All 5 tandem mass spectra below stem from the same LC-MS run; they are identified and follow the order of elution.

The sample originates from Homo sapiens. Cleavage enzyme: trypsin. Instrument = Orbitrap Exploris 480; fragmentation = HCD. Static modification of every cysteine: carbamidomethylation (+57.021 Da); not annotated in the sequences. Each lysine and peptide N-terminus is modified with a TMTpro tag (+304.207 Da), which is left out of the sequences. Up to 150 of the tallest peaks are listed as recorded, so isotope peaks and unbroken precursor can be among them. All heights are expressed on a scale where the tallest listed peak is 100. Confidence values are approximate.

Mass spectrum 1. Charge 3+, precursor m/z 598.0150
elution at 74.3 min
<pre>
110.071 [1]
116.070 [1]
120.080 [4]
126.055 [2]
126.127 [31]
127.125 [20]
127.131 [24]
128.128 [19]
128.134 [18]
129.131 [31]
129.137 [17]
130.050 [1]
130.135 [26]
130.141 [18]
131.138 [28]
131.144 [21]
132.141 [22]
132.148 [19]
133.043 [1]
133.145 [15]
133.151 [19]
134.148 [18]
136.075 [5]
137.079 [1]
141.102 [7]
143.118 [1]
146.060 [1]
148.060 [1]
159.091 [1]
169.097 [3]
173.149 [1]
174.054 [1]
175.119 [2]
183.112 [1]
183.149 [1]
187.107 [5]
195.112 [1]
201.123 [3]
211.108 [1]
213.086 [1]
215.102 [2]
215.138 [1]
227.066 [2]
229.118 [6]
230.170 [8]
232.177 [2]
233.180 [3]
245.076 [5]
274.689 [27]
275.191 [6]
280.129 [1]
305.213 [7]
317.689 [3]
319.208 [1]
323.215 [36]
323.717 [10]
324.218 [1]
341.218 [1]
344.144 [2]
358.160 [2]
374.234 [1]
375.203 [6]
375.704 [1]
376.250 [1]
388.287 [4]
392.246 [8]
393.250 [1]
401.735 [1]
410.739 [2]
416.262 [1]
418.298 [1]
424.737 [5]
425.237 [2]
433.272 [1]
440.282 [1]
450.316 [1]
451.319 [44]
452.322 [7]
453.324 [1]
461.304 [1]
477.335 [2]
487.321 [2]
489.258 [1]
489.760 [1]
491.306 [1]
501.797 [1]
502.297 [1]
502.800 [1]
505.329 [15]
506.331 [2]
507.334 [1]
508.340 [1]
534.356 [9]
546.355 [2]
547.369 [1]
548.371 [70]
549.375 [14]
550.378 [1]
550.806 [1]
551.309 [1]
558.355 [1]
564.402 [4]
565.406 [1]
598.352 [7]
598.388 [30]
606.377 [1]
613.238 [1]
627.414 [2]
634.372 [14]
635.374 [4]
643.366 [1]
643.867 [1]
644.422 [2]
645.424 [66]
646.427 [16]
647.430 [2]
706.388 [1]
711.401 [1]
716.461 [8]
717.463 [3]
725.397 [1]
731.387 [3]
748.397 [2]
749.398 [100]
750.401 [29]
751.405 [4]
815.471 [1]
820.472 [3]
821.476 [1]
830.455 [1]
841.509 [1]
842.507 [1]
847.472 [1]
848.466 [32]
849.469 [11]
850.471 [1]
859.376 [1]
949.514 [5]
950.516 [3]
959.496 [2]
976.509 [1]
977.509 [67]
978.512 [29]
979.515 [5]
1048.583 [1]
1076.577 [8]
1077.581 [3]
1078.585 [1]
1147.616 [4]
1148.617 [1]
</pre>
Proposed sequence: SIEDVEVAPPK [0.99]
Matched intensity: 88%
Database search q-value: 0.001
Termini: one end was not made by the enzyme
Ions assigned:
mz,ion
126.127,tag reporter
127.125,tag reporter
127.131,tag reporter
128.128,tag reporter
128.134,tag reporter
129.131,tag reporter
129.137,tag reporter
130.135,tag reporter
130.141,tag reporter
131.138,tag reporter
131.144,tag reporter
132.141,tag reporter
132.148,tag reporter
133.145,tag reporter
133.151,tag reporter
134.148,tag reporter
141.102,int. AP-CO
169.097,int. AP
187.107,int. DV-CO
195.112,int. PP
201.123,int. VE-CO
211.108,int. VE-H2O
215.102,int. DV
227.066,int. ED-H2O
229.118,int. VE
245.076,int. ED
274.689,y(2)(2+)
275.191,y(2)(2+) iso1
305.213,cleaved tag
323.215,y(3)(2+)
323.717,y(3)(2+) iso1
324.218,y(3)(2+) iso2
344.144,int. EDV
358.160,int. IED
392.246,b(1)
393.250,b(1) iso1
451.319,y(1)
452.322,y(1) iso1
453.324,y(1) iso2
477.335,a(2)
487.321,b(2)-H2O
505.329,b(2)
506.331,b(2) iso1
507.334,b(2) iso2
548.371,y(2)
549.375,y(2) iso1
550.378,y(2) iso2
606.377,a(3)
627.414,y(3)-H2O
634.372,b(3)
635.374,b(3) iso1
645.424,y(3)
646.427,y(3) iso1
647.430,y(3) iso2
716.461,y(4)
717.463,y(4) iso1
731.387,b(4)-H2O
749.398,b(4)
750.401,b(4) iso1
751.405,b(4) iso2
820.472,a(5)
821.476,a(5) iso1
830.455,b(5)-H2O
848.466,b(5)
849.469,b(5) iso1
850.471,b(5) iso2
949.514,a(6)
950.516,a(6) iso1
959.496,b(6)-H2O
977.509,b(6)
978.512,b(6) iso1
979.515,b(6) iso2
1048.583,a(7)
1076.577,b(7)
1077.581,b(7) iso1
1078.585,b(7) iso2
1147.616,b(8)
1148.617,b(8) iso1

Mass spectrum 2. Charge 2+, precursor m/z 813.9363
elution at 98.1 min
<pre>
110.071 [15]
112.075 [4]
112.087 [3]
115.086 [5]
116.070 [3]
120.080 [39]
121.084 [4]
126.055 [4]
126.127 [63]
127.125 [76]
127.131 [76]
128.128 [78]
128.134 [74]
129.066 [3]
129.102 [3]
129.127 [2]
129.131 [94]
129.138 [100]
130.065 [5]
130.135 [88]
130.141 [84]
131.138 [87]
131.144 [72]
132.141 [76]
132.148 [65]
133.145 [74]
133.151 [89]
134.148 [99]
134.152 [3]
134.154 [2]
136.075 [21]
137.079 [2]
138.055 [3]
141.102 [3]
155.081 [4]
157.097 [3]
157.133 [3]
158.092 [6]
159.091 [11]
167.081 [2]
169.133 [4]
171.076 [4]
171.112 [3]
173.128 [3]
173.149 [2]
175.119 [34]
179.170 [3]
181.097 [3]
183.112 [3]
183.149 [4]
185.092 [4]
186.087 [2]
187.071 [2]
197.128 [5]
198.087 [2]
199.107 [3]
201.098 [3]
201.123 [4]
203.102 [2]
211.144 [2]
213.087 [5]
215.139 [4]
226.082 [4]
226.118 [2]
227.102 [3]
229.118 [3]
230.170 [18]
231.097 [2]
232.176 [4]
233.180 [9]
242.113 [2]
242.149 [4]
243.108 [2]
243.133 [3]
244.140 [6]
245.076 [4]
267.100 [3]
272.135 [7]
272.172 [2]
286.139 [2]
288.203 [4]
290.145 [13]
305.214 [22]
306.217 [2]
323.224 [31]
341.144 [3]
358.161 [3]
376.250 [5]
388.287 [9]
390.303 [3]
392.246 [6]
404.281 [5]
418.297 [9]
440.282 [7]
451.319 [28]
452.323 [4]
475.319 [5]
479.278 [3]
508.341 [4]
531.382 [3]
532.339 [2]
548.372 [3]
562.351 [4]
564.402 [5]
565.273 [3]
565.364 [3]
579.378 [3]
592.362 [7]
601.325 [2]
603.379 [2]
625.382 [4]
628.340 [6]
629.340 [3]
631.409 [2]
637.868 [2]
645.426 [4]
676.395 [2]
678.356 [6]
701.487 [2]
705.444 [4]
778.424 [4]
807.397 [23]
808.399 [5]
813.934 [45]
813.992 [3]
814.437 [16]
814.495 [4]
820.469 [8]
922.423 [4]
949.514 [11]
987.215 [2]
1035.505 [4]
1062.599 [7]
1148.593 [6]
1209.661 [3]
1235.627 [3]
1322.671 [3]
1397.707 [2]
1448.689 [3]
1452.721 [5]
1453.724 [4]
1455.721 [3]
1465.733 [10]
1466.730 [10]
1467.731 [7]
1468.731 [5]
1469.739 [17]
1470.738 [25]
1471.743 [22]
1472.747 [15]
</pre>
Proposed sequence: SSIIDELFQDR [0.99]
Matched intensity: 74%
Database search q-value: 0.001
Termini: one end was not made by the enzyme
Ions assigned:
mz,ion
112.087,imm R-NH3
120.080,imm F
121.084,imm F iso1
126.127,tag reporter
127.125,tag reporter
127.131,tag reporter
128.128,tag reporter
128.134,tag reporter
129.127,tag reporter
129.131,tag reporter
129.138,tag reporter
130.135,tag reporter
130.141,tag reporter
131.138,tag reporter
131.144,tag reporter
132.141,tag reporter
132.148,tag reporter
133.145,tag reporter
133.151,tag reporter
134.148,tag reporter
134.152,tag reporter
134.154,tag reporter
158.092,y(1)-NH3
175.119,y(1)
272.135,y(2)-H2O
290.145,y(2)
305.214,cleaved tag
306.217,cleaved tag iso1
358.161,int. IDE
392.246,b(1)
479.278,b(2)
565.273,y(4)
592.362,b(3)
678.356,y(5)
705.444,b(4)
807.397,y(6)
808.399,y(6) iso1
813.934,prec(2+)
814.437,prec(2+) iso1
820.469,b(5)
922.423,y(7)
949.514,b(6)
1035.505,y(8)
1062.599,b(7)
1148.593,y(9)
1209.661,b(8)
1235.627,y(10)

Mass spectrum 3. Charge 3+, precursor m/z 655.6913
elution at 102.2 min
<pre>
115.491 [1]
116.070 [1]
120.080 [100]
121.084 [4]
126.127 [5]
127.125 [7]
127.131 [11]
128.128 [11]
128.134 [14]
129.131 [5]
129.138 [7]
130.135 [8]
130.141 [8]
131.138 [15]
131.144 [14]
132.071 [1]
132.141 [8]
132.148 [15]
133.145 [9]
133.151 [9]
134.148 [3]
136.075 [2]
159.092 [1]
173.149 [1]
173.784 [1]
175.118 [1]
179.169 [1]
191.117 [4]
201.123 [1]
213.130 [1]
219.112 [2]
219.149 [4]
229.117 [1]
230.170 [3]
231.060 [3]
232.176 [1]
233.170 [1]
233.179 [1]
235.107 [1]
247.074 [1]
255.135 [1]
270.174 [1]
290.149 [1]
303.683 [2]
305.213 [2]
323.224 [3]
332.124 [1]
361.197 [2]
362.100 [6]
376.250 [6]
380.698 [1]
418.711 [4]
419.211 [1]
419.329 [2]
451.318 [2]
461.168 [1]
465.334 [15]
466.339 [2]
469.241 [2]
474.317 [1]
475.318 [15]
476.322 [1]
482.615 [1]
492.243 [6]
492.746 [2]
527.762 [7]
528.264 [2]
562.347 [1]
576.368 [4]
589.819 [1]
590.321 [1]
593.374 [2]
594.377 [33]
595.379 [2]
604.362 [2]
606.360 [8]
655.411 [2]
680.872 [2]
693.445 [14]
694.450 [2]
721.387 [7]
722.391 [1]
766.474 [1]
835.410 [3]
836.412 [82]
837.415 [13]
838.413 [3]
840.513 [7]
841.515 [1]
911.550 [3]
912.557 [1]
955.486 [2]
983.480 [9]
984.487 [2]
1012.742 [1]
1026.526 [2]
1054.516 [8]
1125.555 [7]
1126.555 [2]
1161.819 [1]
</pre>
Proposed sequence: AVMDDFAAFVE(me)K [0.90]
Matched intensity: 84%
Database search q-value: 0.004
Ions assigned:
mz,ion
120.080,imm F
121.084,imm F iso1
126.127,tag reporter
127.125,tag reporter
127.131,tag reporter
128.128,tag reporter
128.134,tag reporter
129.131,tag reporter
129.138,tag reporter
130.135,tag reporter
130.141,tag reporter
131.138,tag reporter
131.144,tag reporter
132.141,tag reporter
132.148,tag reporter
133.145,tag reporter
133.151,tag reporter
134.148,tag reporter
191.117,int. FA-CO
219.112,int. FA
231.060,int. DD
247.074,int. MD
290.149,int. FAA
305.213,cleaved tag
362.100,int. MDD
376.250,b(1)
451.318,y(1)
461.168,int. VMDD
475.318,b(2)
476.322,b(2) iso1
576.368,y(2)-H2O
594.377,y(2)
595.379,y(2) iso1
606.360,b(3)
693.445,y(3)
694.450,y(3) iso1
721.387,b(4)
722.391,b(4) iso1
836.412,b(5)
837.415,b(5) iso1
838.413,b(5) iso2
840.513,y(4)
841.515,y(4) iso1
911.550,y(5)
912.557,y(5) iso1
955.486,a(6)
983.480,b(6)
984.487,b(6) iso1
1026.526,a(7)
1054.516,b(7)
1125.555,b(8)
1126.555,b(8) iso1

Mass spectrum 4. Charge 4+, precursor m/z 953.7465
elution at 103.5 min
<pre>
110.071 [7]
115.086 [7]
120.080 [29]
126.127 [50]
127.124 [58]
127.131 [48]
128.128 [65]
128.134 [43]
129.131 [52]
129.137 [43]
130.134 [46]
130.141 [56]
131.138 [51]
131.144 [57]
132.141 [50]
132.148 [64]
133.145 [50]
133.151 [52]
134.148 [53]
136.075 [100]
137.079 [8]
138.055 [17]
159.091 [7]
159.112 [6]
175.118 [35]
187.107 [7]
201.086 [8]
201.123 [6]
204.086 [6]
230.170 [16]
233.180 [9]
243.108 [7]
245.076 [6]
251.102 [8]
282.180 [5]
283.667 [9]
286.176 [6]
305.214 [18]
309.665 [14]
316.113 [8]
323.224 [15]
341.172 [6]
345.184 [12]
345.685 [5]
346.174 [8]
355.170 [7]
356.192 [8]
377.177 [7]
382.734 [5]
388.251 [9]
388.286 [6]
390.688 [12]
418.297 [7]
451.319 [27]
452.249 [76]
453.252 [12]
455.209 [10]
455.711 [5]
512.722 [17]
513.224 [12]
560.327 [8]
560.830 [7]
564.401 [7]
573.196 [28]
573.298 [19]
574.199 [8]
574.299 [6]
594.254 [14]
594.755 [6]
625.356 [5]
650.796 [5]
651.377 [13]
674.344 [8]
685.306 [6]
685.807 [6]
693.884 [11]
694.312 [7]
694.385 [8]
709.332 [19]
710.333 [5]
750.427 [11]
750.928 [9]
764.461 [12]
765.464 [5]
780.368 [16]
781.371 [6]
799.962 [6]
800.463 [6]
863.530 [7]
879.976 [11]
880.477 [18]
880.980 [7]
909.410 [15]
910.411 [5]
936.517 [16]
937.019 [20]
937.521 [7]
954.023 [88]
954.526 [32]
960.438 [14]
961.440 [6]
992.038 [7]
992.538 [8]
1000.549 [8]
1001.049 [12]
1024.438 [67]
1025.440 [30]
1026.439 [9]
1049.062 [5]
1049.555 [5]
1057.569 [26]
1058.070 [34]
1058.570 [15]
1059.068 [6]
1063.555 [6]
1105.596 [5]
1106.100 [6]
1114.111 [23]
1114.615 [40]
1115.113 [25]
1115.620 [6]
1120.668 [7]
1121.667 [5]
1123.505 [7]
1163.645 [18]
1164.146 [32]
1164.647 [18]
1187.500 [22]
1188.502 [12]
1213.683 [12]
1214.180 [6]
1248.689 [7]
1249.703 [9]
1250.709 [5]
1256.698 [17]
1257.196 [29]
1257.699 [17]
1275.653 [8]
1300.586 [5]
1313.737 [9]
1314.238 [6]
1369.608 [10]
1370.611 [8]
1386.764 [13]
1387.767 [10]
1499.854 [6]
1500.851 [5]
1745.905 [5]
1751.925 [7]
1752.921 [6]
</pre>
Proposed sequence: M(ox)PCAEDYLSVVLNQLCVLHE(me)KTPVSDR [0.85]
Matched intensity: 77%
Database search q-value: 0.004
Ions assigned:
mz,ion
110.071,imm H
126.127,tag reporter
127.124,tag reporter
127.131,tag reporter
128.128,tag reporter
128.134,tag reporter
129.131,tag reporter
129.137,tag reporter
130.134,tag reporter
130.141,tag reporter
131.138,tag reporter
131.144,tag reporter
132.141,tag reporter
132.148,tag reporter
133.145,tag reporter
133.151,tag reporter
134.148,tag reporter
136.075,imm Y
137.079,imm Y iso1
159.112,int. SV-CO
175.118,y(1)
187.107,int. SV
201.086,int. AE
201.123,int. LS
243.108,int. NQ
245.076,int. ED
286.176,int. SVV
305.214,cleaved tag
316.113,int. AED
356.192,int. LNQ
377.177,y(3)
452.249,b(1)
453.252,b(1) iso1
573.196,int. PCAED
573.298,y(5)
574.199,int. PCAED iso1
574.299,y(5) iso1
625.356,y(8)(2+)
674.344,y(6)
693.884,y(9)(2+)
694.385,y(9)(2+) iso1
709.332,b(3)
710.333,b(3) iso1
750.427,y(10)(2+)
750.928,y(10)(2+) iso1
780.368,b(4)
781.371,b(4) iso1
799.962,y(11)(2+)
800.463,y(11)(2+) iso1
879.976,y(12)(2+)
880.477,y(12)(2+) iso1
880.980,y(12)(2+) iso2
909.410,b(5)
910.411,b(5) iso1
936.517,y(13)(2+)
937.019,y(13)(2+) iso1
937.521,y(13)(2+) iso2
960.438,b(6)-CH4SO
961.440,b(6)-CH4SO iso1
992.038,y(14)-NH3(2+)
992.538,y(14)-NH3(2+) iso1
1000.549,y(14)(2+)
1001.049,y(14)(2+) iso1
1024.438,b(6)
1025.440,b(6) iso1
1026.439,b(6) iso2
1049.062,y(15)-NH3(2+)
1049.555,y(15)-NH3(2+) iso1
1057.569,y(15)(2+)
1058.070,y(15)(2+) iso1
1058.570,y(15)(2+) iso2
1059.068,y(15)(2+) iso3
1105.596,y(16)-NH3(2+)
1106.100,y(16)-NH3(2+) iso1
1114.111,y(16)(2+)
1114.615,y(16)(2+) iso1
1115.113,y(16)(2+) iso2
1115.620,y(16)(2+) iso3
1123.505,b(7)-CH4SO
1163.645,y(17)(2+)
1164.146,y(17)(2+) iso1
1164.647,y(17)(2+) iso2
1187.500,b(7)
1188.502,b(7) iso1
1249.703,y(8)
1250.709,y(8) iso1
1256.698,y(19)(2+)
1257.196,y(19)(2+) iso1
1257.699,y(19)(2+) iso2
1300.586,b(8)
1369.608,b(9)-H2O
1370.611,b(9)-H2O iso1
1386.764,y(9)
1387.767,y(9) iso1
1499.854,y(10)
1500.851,y(10) iso1

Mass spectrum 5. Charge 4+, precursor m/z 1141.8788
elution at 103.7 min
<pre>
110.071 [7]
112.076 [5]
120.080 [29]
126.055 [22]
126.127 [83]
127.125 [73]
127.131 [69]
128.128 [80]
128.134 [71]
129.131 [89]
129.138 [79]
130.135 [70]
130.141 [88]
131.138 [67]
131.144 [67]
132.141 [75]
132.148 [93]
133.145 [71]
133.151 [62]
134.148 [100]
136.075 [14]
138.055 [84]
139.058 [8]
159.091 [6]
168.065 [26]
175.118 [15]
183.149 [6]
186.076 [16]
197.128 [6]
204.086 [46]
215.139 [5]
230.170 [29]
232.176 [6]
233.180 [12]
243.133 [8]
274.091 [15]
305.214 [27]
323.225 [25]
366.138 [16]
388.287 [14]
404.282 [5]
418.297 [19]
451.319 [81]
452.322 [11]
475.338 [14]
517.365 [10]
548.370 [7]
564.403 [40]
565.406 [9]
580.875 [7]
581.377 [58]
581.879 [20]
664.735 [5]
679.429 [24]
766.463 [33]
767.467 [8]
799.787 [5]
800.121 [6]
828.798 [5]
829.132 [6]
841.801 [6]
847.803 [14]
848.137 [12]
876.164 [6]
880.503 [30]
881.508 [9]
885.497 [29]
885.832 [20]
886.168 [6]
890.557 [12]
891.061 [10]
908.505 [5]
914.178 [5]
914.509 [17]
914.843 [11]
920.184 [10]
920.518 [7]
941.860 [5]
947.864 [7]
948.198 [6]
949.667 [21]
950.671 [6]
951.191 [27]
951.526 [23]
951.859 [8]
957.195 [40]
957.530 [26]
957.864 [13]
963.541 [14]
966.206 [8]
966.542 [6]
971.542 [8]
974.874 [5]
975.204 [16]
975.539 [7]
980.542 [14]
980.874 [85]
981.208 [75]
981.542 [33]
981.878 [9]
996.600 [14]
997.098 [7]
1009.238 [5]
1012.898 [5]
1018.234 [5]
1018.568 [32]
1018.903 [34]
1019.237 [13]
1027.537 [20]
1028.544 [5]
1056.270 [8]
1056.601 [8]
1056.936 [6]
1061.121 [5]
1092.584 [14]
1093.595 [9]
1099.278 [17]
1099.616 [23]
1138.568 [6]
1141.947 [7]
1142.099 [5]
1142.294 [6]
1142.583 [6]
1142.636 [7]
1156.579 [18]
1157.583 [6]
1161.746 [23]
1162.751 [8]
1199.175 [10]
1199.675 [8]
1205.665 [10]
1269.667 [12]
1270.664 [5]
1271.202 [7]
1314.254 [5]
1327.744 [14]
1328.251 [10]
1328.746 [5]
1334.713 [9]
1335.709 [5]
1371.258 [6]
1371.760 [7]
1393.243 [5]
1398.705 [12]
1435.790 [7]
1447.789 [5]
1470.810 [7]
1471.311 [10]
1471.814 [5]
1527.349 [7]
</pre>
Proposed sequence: IVKPN(deam)GEKPDEFESGISQALLELEM(ox)NSDLK [0.98]
Matched intensity: 80%
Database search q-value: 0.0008
Ions assigned:
mz,ion
120.080,imm F
126.127,tag reporter
127.125,tag reporter
127.131,tag reporter
128.128,tag reporter
128.134,tag reporter
129.131,tag reporter
129.138,tag reporter
130.135,tag reporter
130.141,tag reporter
131.138,tag reporter
131.144,tag reporter
132.141,tag reporter
132.148,tag reporter
133.145,tag reporter
133.151,tag reporter
134.148,tag reporter
215.139,int. LE-CO
243.133,int. LE
305.214,cleaved tag
418.297,b(1)
451.319,y(1)
452.322,y(1) iso1
475.338,b(3)(2+)
517.365,b(2)
564.403,y(2)
565.406,y(2) iso1
581.377,b(5)(2+)
581.879,b(5)(2+) iso1
664.735,b(10)(3+)
679.429,y(3)
766.463,y(4)
767.467,y(4) iso1
799.787,b(13)(3+)
800.121,b(13)(3+) iso1
828.798,b(14)(3+)
829.132,b(14)(3+) iso1
847.803,b(15)(3+)
848.137,b(15)(3+) iso1
880.503,y(5)
881.508,y(5) iso1
885.497,b(16)(3+)
885.832,b(16)(3+) iso1
886.168,b(16)(3+) iso2
890.557,b(8)(2+)
891.061,b(8)(2+) iso1
914.509,b(17)(3+)
914.843,b(17)(3+) iso1
949.667,b(3)
950.671,b(3) iso1
957.195,b(18)(3+)
957.530,b(18)(3+) iso1
957.864,b(18)(3+) iso2
963.541,y(6)-CH4SO
980.874,b(19)(3+)
981.208,b(19)(3+) iso1
981.542,b(19)(3+) iso2
981.878,b(19)(3+) iso3
996.600,b(10)(2+)
997.098,b(10)(2+) iso1
1018.568,b(20)(3+)
1018.903,b(20)(3+) iso1
1019.237,b(20)(3+) iso2
1027.537,y(6)
1028.544,y(6) iso1
1056.270,b(21)(3+)
1056.601,b(21)(3+) iso1
1056.936,b(21)(3+) iso2
1061.121,b(11)(2+)
1092.584,y(7)-CH4SO
1093.595,y(7)-CH4SO iso1
1099.278,b(22)(3+)
1099.616,b(22)(3+) iso1
1138.568,y(7)-H2O
1156.579,y(7)
1157.583,y(7) iso1
1161.746,b(5)
1162.751,b(5) iso1
1199.175,b(13)(2+)
1199.675,b(13)(2+) iso1
1205.665,y(8)-CH4SO
1269.667,y(8)
1270.664,y(8) iso1
1271.202,b(15)(2+)
1327.744,b(16)(2+)
1328.251,b(16)(2+) iso1
1328.746,b(16)(2+) iso2
1334.713,y(9)-CH4SO
1335.709,y(9)-CH4SO iso1
1371.258,b(17)(2+)
1371.760,b(17)(2+) iso1
1398.705,y(9)
1447.789,y(10)-CH4SO
1470.810,b(19)(2+)
1471.311,b(19)(2+) iso1
1471.814,b(19)(2+) iso2
1527.349,b(20)(2+)